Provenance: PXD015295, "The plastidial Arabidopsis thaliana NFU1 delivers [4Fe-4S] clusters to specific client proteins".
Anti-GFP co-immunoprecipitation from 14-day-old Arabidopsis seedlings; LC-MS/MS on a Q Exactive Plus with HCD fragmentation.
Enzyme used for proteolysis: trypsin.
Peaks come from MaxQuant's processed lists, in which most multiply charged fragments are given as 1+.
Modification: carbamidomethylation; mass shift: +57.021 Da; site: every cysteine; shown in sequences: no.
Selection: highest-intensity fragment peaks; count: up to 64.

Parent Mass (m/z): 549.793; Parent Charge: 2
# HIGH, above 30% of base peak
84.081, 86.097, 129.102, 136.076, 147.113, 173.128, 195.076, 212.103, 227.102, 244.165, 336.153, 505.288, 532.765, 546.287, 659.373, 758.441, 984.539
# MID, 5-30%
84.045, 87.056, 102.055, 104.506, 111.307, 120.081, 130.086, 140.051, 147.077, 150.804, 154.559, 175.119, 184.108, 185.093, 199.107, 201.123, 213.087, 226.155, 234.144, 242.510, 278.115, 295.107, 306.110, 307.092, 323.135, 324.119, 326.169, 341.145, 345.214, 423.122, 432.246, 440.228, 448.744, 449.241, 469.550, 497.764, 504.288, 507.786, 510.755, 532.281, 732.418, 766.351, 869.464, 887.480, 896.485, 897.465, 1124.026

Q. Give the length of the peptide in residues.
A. 10 residues in total.

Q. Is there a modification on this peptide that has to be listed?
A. Nope.

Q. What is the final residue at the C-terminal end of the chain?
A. It is lysine (K).

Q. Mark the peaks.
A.
147.113 → y1 +K
244.165 → y2 +P
345.214 → y3 +T
432.246 → y4 +S
546.287 → y5 +N
659.373 → y6 +L
758.441 → y7 +V
887.480 → y8 +E
984.539 → y9 +P
212.103 → b2 +NP
341.145 → b3 +E
129.102 → y1-H2O
130.086 → y1-NH3
226.155 → y2-H2O
869.464 → y8-H2O
195.076 → b2-NH3
323.135 → b3-H2O
324.119 → b3-NH3
87.056 → a1
184.108 → a2
199.107 → int TP
227.102 → int PE
326.169 → int PEV
84.045 → Imm-E-H2O
84.081 → Imm-K-NH3
86.097 → Imm-L/I
102.055 → Imm-E

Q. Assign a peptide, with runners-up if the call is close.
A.
  NPEVLNSTPK (0.99)

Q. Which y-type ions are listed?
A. y1, y2, y3, y4, y5, y6, y7, y8 and y9.